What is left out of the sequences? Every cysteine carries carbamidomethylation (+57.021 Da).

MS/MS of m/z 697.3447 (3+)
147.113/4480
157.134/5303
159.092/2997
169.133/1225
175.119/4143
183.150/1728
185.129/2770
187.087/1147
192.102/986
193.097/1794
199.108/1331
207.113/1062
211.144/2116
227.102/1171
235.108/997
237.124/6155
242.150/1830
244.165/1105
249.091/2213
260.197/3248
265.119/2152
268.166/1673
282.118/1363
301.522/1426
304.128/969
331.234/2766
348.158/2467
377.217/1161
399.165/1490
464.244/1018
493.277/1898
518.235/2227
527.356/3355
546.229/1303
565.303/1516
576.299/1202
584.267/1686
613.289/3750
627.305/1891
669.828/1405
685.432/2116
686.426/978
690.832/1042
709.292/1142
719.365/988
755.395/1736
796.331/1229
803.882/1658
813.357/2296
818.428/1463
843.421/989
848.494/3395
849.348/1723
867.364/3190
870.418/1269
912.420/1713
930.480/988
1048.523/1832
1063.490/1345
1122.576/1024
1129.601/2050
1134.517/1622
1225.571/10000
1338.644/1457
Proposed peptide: ALGYTM(ox)VLPEEDKYSTTR
Confidence: 0.99
Modified residues: oxidation on M6
Chemical formula: C91H144N22O32S
Theoretical neutral mass: 2089.0038 Da
Intensity explained: 32%
Cleavages seen: 12 of 17
Measured neutral mass: 2089.012 Da
Order not fixed by the main ion series: A1-L2, T5-M6, P9-E11
Explained peaks:
- y1, 175.119
- y3, 377.217
- y4, 464.244
- y5, 627.305
- y6, 755.395
- y7, 870.418
- y10, 1225.571
- y10++, 613.289
- y11, 1338.644
- y11++, 669.828
- y12++, 719.365
- y14++, 843.421
- b2, 185.129
- b3, 242.150
- a2, 157.134
- internal TM(ox)V, 348.158

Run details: Biological source: Streptomyces peucetius subsp. caesius. Digestion enzyme: trypsin. For these measurements the instrument was Q Exactive HF and fragmentation was done by HCD.